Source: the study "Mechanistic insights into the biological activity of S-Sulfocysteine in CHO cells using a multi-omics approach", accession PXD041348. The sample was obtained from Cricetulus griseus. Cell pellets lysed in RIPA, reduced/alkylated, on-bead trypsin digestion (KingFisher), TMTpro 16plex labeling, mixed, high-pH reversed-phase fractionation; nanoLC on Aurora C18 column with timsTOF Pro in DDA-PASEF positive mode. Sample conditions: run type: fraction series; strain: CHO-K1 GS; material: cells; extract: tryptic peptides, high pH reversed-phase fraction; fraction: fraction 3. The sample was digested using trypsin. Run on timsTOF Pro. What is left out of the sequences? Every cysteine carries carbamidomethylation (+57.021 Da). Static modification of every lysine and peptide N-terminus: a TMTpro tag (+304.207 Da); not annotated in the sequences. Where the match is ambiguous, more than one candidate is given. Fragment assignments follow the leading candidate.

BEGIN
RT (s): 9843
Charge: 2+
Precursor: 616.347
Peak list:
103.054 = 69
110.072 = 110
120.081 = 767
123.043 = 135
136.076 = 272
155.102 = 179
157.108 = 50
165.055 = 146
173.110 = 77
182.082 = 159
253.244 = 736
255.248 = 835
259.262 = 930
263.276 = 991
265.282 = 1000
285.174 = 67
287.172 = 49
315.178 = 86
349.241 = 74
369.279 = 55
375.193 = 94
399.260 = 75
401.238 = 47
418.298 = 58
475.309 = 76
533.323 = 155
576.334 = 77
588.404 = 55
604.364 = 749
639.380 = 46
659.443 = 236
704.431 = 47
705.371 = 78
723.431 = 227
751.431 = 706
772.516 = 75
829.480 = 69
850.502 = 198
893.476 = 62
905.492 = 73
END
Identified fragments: {"immonium F": 120.081, "immonium Y": 136.076, "y1+": 182.082, "b1+": 418.298, "b2+": 533.323, "b3+": 604.364, "b4+": 751.431, "b5+": 850.502}
Peptide matches:
* LDAFVLSY	99%
Formula: C53[13C]7H91N9[15N]2O16; Matched intensity: 31%; Backbone bonds with an ion: 6 of 7; Observed mass: 1230.679 Da; Termini: one end was not made by the enzyme